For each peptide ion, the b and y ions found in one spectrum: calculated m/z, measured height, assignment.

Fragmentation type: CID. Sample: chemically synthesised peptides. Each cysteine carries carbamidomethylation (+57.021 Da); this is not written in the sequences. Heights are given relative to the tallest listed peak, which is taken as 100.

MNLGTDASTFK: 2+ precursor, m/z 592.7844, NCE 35
246.091	42	b2
294.181	3	y2
359.175	31	b3
385.190	1	y7²⁺
395.229	4	y3
416.196	4	b4
470.243	9	y9²⁺
482.261	12	y4
517.244	4	b5
527.264	7	y10²⁺
553.298	9	y5
632.271	4	b6
668.325	23	y6
703.308	2	b7
769.373	20	y7
790.340	2	b8
826.394	100	y8
891.388	1	b9
939.478	75	y9
1038.456	2	b10
1053.521	13	y10

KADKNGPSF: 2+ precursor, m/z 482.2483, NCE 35
166.086	7	y1
200.139	4	b2
222.134	2	b4²⁺
253.118	5	y2
279.156	3	b5²⁺
315.166	18	b3
350.171	8	y3
356.193	2	b7²⁺
382.682	32	y7²⁺
399.709	23	b8²⁺
407.193	11	y4
418.201	17	y8²⁺
443.261	28	b4
521.235	14	y5
557.304	1	b5
614.326	6	b6
649.330	27	y6
711.378	2	b7
764.357	49	y7
798.410	4	b8
835.394	100	y8

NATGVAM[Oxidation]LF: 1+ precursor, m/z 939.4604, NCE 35
279.170	1	y2
287.135	1	b3
344.156	1	b4
426.206	16	y3
443.225	8	b5
497.243	37	y4
514.262	9	b6
596.311	5	y5
653.333	23	y6
661.297	27	b7
754.380	65	y7
774.381	100	b8
825.417	9	y8

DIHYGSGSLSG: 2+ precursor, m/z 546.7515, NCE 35
163.071	6	y2
229.118	2	b2
276.155	2	y3
363.187	1	y4
366.177	3	b3
409.177	1	b8²⁺
420.209	1	y5
432.696	1	y9²⁺
465.719	10	b9²⁺
489.238	1	y10²⁺
507.241	2	y6
509.235	100	b10²⁺
529.241	8	b4
564.262	1	y7
586.262	1	b5
673.294	1	b6
727.326	3	y8
730.315	2	b7
817.348	7	b8
864.385	6	y9
930.432	38	b9
1017.464	1	b10

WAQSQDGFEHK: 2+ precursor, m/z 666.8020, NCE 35
258.124	11	b2
284.172	13	y2
309.156	2	y5²⁺
366.669	1	y6²⁺
386.182	17	b3
413.214	6	y3
473.214	7	b4
474.215	4	y8²⁺
538.244	32	y9²⁺
560.283	7	y4
573.762	48	y10²⁺
593.749	7	b10²⁺
601.273	8	b5
617.304	71	y5
716.300	26	b6
732.331	38	y6
773.321	2	b7
860.390	19	y7
920.390	4	b8
947.422	100	y8
1049.432	11	b9
1075.480	34	y9
1146.517	12	y10
1186.491	17	b10

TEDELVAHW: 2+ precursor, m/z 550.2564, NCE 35
205.097	9	y1
231.098	32	b2
313.176	1	y5²⁺
342.156	16	y2
346.124	12	b3
413.193	40	y3
435.211	1	y7²⁺
448.211	6	b8²⁺
475.167	11	b4
499.733	2	y8²⁺
512.262	53	y4
588.251	18	b5
625.346	23	y5
687.320	15	b6
754.388	14	y6
758.357	6	b7
869.415	100	y7
895.416	23	b8
998.458	2	y8

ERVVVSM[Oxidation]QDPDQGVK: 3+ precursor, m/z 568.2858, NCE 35
193.113	1	b3²⁺
216.134	1	y4²⁺
246.181	2	y2
273.648	1	y5²⁺
286.151	2	b2
292.182	1	b5²⁺
303.203	5	y3
322.174	27	y6²⁺
335.698	1	b6²⁺
379.688	6	y7²⁺
385.219	3	b3
409.215	15	b7²⁺
431.261	6	y4
443.717	11	y8²⁺
473.245	14	b8²⁺
484.288	18	b4
530.758	61	b9²⁺
560.751	15	y10²⁺
579.285	2	b10²⁺
583.356	40	b5
610.285	15	y11²⁺
636.798	3	b11²⁺
643.341	100	y6
659.819	2	y12²⁺
670.388	11	b6
700.827	13	b12²⁺
709.353	2	y13²⁺
729.338	6	b13²⁺
758.368	34	y7
778.872	77	b14²⁺
787.404	3	y14²⁺
817.424	11	b7
886.427	24	y8
945.482	2	b8
1033.462	1	y9
1060.509	8	b9
1120.494	1	y10
1157.562	1	b10
1219.562	1	y11
1272.589	1	b11

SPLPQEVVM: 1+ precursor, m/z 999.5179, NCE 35
298.176	1	b3
348.195	1	y3
395.229	2	b4
477.238	3	y4
523.287	8	b5
605.296	1	y5
652.330	13	b6
702.349	66	y6
751.398	66	b7
815.433	17	y7
850.467	100	b8
912.486	2	y8